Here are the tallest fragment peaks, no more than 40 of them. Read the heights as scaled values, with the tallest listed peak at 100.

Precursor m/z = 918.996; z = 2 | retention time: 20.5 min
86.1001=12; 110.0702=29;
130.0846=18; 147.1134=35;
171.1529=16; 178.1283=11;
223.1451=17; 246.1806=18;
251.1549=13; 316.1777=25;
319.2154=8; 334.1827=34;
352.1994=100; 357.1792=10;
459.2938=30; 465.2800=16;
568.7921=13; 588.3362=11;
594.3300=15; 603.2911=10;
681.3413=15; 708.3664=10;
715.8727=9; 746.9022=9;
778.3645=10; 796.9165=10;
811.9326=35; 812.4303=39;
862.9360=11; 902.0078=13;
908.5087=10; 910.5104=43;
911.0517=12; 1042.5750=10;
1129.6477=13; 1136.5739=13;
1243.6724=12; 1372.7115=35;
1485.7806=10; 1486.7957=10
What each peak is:
147.1134,y1 +K
246.1806,y2 +V
459.2938,y4 +NV
588.3362,y5 +E
1042.5750,y9
1129.6477,y10 +S
1243.6724,y11 +N
1372.7115,y12 +E
1485.7806,y13 +L
811.9326,y14^2 +H
352.1994,b3 +ITH
465.2800,b4 +L
594.3300,b5 +E
708.3664,b6 +N
908.5087,b8 +SL
1136.5739,b10 +NN
568.7921,b10^2
130.0846,y1-17
334.1827,b3-18
778.3645,b7-17
681.3413,b12-17^2
251.1549,internal HL
357.1792,internal LEN
110.0702,immonium H
812.4303,y14^2 isotope
1486.7957,y13 isotope
First choice: ITHLENSLNNLENVVK (confidence 99%)
Mods: none
Elemental formula: C79H133N23O27
Theoretical neutral mass: 1835.9741 Da
Explained intensity: 73%
Neutral mass: 1835.977 Da

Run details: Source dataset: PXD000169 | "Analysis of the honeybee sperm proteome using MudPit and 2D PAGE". The sample is from Apis mellifera. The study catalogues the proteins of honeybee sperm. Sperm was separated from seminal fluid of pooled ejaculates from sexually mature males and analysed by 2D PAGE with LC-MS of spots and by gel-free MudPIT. The sample: material: sperm; time: adult male, 2-3 weeks after emergence; method: MudPIT, strong cation exchange then C18, Agilent QTOF. Cleavage enzyme: trypsin.